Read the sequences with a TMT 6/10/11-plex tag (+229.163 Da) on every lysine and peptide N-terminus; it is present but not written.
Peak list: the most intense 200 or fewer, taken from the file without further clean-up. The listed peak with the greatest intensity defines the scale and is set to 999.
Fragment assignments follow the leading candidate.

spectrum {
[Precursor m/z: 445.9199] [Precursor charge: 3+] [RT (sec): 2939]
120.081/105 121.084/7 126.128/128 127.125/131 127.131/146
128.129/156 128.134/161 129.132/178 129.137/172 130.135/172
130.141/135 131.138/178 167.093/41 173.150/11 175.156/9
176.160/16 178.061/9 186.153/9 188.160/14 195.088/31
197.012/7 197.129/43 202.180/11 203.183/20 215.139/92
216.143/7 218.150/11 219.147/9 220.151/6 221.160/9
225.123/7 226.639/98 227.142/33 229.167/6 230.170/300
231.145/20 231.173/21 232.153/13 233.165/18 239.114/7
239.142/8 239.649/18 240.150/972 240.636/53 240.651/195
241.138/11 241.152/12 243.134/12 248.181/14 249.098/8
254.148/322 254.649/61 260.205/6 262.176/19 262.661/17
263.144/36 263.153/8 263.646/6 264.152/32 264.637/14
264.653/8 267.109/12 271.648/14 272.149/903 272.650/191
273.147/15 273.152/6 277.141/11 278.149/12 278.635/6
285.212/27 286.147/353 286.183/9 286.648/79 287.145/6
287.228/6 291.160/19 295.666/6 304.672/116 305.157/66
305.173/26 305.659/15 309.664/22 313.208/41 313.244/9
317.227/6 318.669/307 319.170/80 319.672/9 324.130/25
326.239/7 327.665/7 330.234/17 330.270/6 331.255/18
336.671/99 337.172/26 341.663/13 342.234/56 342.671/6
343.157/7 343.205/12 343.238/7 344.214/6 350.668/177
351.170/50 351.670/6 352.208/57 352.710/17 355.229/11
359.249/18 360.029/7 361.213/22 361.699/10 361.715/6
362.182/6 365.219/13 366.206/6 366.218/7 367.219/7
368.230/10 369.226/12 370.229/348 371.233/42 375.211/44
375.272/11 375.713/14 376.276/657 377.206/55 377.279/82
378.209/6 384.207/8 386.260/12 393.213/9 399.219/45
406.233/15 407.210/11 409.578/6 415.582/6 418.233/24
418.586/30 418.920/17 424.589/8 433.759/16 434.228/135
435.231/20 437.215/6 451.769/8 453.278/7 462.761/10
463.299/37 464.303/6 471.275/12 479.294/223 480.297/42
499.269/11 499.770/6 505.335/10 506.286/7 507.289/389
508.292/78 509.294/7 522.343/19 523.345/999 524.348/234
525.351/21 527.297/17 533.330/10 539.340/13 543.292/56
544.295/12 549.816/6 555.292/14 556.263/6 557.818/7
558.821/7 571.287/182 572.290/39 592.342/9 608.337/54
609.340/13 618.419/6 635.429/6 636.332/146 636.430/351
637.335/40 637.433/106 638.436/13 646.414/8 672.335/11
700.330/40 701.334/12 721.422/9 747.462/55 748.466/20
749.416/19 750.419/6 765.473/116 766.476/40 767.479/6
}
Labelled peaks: y1 (376.276), y2 (523.345), y2++ (262.176), y3 (636.430), y4 (765.473), y5++ (451.769), b1 (377.206), b2 (434.228), b3 (571.287), b3++ (286.147), b4 (700.330), b4++ (350.668), b5++ (407.210), y1-NH3 (359.249), y2-H2O (505.335), y3-H2O (618.419), y4-H2O (747.462), y6-H2O++ (471.275), b2-CH4SO (370.229), b3-CH4SO (507.289), b3-H2O++ (277.141), b4-CH4SO (636.332), b4-H2O++ (341.663), b5-CH4SO (749.416), a2 (406.233), a3 (543.292), a4 (672.335), prec-CH4SO+++ (424.589), internal GHE (324.130), internal GHEL (437.215), F immonium (120.081), cleaved tag (230.170), tag reporter (126.128), tag reporter (127.125), tag reporter (127.131), tag reporter (128.129), tag reporter (128.134), tag reporter (129.132), tag reporter (129.137), tag reporter (130.135), tag reporter (130.141), tag reporter (131.138), F immonium 13C (121.084), cleaved tag 13C (231.173), b3++ 13C (286.648), b4++ 13C (351.170), b4++ 13C2 (351.670), b2-CH4SO 13C (371.233), y1 13C (377.279), b1 13C (378.209), b2 13C (435.231), b3-CH4SO 13C (508.292), b3-CH4SO 13C2 (509.294), y2 13C (524.348), y2 13C2 (525.351), a3 13C (544.295), b3 13C (572.290), b4-CH4SO 13C (637.335), y3 13C (637.433), y3 13C2 (638.436), b4 13C (701.334), y4-H2O 13C (748.466), b5-CH4SO 13C (750.419), y4 13C (766.476), y4 13C2 (767.479)
Likeliest peptide: M(+15.99)GHELFK (0.99)
Modified residues: oxidation on M1; Formula: C55[13C]8H100N12[15N]2O15S; Monoisotopic mass: 1334.7422 Da; Intensity explained: 56%; Bond coverage: 6 of 6; Protein match: Succinate--CoA ligase [ADP/GDP-forming] subunit alpha, mitochondrial (Scsalpha1, Q94522); Position in protein: 314-320; Measured neutral mass: 1334.738 Da

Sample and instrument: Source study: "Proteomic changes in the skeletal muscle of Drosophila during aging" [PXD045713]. Sample species: Drosophila melanogaster. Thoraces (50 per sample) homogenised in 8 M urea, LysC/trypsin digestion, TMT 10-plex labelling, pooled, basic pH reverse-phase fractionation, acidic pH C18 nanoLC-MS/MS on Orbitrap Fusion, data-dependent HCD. Recorded for this sample: run type: fraction series; strain: w1118; material: thorax (skeletal muscle), male; mixed conditions: age 1 week and 8 weeks; fraction: 1. The proteins were cleaved with trypsin. The measurements used Orbitrap Fusion as the mass spectrometer and HCD for fragmentation.